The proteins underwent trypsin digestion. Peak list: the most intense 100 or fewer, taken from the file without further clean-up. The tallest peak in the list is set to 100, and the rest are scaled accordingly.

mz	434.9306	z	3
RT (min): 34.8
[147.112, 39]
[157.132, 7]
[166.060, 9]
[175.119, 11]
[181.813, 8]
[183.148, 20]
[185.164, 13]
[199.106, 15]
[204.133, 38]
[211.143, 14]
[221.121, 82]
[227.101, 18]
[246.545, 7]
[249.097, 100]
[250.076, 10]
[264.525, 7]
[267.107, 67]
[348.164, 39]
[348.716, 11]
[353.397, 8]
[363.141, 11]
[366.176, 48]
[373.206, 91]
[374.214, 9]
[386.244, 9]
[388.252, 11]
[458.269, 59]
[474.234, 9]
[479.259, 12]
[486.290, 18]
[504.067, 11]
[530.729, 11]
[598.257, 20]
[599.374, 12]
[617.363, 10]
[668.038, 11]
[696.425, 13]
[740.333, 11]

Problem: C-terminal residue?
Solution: Lysine, written K.

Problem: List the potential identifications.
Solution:
1. EHVIKPIIPEK | 99%

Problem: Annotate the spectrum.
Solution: y1 +K 147.112, y3 +PE 373.206, y4 +I 486.290, y5 +I 599.374, y6 +P 696.425, y6 2+ 348.716, b2 +EH 267.107, b3 +V 366.176, b4 +I 479.259, b2-H2O 249.097, b3-H2O 348.164, internal PI-CO 183.148, internal PE-CO 199.106, internal PI 211.143, internal PE 227.101

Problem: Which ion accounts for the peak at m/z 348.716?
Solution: The signal at m/z 348.716 is annotated y6 2+: the last 6 residues (PIIPEK), charge 2+.

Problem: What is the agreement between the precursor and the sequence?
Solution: The m/z calculates to 434.9309, so the error is -0.6 ppm.